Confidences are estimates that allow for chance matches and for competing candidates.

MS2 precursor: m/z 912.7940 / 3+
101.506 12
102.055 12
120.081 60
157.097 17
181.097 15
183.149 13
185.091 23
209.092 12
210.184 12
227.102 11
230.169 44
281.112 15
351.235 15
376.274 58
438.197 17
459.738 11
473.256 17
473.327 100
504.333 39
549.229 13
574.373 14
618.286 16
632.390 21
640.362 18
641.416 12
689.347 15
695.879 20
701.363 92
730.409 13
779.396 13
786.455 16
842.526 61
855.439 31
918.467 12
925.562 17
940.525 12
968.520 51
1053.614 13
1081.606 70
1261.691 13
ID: [TMT6plex]-AGDLDPGLLPT[Phospho]PEQT[Phospho]PLQQK[TMT6plex] (0.99)
Chemical formula: C109[13C]8H194N26[15N]2O42P2
Calculated mass: 2735.3590 Da
Cleavages seen: 10 of 19
Neutral mass: 2735.360 Da
Order not shown by the fragments: A1-D3, L4-D5, P6-G7, P10-T11, P12-T15, P16-L17
Interpreted peaks: 102.055 -> Imm-E, 209.092 -> internal PE-H2O, 227.102 -> internal PE, 230.169 -> whole tag, 376.274 -> y(1), 473.256 -> b(3), 504.333 -> y(2), 632.390 -> y(3), 640.362 -> y(9)-H3PO4²⁺, 689.347 -> y(9)²⁺, 701.363 -> b(5), 779.396 -> y(11)-H3PO4²⁺, 842.526 -> y(5), 855.439 -> b(7), 925.562 -> y(6)-H3PO4, 940.525 -> a(8), 968.520 -> b(8), 1053.614 -> y(7)-H3PO4, 1081.606 -> b(9), 1261.691 -> b(11)-H3PO4

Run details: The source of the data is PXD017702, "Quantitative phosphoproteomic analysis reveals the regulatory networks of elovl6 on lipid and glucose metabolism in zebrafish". This sample is of Danio rerio origin. Sample details: material: liver; extract: IMAC phosphopeptide enrichment; tmt mix: wild type and elovl6 knockout livers. Proteins were cut into peptides with trypsin. MS/MS on Q Exactive Plus, fragmentation by HCD.